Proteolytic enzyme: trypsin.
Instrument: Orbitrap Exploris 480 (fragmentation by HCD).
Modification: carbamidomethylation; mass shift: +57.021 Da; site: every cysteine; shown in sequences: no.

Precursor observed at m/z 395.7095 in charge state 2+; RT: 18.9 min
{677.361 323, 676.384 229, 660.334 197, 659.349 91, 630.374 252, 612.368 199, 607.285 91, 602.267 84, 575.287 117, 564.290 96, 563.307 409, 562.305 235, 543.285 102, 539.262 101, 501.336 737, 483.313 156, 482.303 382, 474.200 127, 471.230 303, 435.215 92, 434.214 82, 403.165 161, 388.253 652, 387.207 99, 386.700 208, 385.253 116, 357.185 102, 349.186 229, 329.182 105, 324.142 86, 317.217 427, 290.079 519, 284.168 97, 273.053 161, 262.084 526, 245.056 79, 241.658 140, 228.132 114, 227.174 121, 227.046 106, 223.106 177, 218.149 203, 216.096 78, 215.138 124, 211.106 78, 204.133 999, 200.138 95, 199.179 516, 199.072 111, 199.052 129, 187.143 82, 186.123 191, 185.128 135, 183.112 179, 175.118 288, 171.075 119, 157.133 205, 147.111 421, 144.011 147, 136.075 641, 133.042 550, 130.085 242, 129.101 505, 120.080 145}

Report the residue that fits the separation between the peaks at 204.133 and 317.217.
Between the peaks lies a gap of 113.084, matching leucine or isoleucine (L/I), for which the residue mass is 113.084.

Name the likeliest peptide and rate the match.
CEIALGK, 99%

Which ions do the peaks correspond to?
147.11 y1; 204.13 y2; 317.22 y3; 388.25 y4; 501.34 y5; 630.37 y6; 290.08 b2; 403.17 b3; 474.20 b4; 129.10 y1-18; 130.09 y1-17; 186.12 y2-18; 612.37 y6-18; 133.04 a1; 262.08 a2; 386.70 precursor-18^2; 157.13 int(IA-28); 185.13 int(IA)

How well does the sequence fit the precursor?
Theoretical m/z 395.7100; mass error -1.3 ppm.